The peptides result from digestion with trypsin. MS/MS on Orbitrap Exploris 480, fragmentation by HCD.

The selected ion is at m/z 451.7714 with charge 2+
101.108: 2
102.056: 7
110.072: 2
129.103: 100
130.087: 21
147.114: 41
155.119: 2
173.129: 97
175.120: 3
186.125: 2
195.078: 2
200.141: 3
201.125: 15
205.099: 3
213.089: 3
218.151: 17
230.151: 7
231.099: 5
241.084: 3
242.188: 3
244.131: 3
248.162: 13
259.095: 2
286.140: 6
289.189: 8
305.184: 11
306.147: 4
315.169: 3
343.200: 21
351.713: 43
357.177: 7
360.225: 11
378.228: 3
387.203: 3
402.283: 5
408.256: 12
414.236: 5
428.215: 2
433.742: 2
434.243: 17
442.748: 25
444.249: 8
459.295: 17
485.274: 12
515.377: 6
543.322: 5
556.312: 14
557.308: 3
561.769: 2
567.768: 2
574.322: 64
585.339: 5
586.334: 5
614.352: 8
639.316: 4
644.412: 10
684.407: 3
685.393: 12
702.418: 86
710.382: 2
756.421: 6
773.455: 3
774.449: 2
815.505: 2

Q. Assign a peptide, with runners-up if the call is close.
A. SLKDVAAAK, 99%

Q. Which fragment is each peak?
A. 101.108 -> immonium K, 129.103 -> y1-H2O, 130.087 -> y1-NH3, 147.114 -> y1, 173.129 -> a2, 200.141 -> y2-H2O, 201.125 -> b2, 218.151 -> y2, 230.151 -> y5^2, 242.188 -> LK internal, 244.131 -> KD internal, 286.140 -> DVA internal, 289.189 -> y3, 343.200 -> b7^2, 351.713 -> y7^2, 357.177 -> DVAA internal, 360.225 -> y4, 408.256 -> y8^2, 414.236 -> KDVA internal, 444.249 -> b4, 459.295 -> y5, 543.322 -> b5, 556.312 -> y6-H2O, 574.322 -> y6, 614.352 -> b6, 684.407 -> y7-H2O, 685.393 -> b7, 702.418 -> y7, 815.505 -> y8

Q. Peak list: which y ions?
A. y1, y2, y3, y4, y5, y6, y7 and y8.

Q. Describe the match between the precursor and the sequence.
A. Since the calculated m/z is 451.7689, the error works out to +5.5 ppm.

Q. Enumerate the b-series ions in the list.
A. b2, b4, b5, b6 and b7.

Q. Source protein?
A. Uncharacterized protein (DEACI_2487, A0A8S0Y3J8), residues 87 to 95.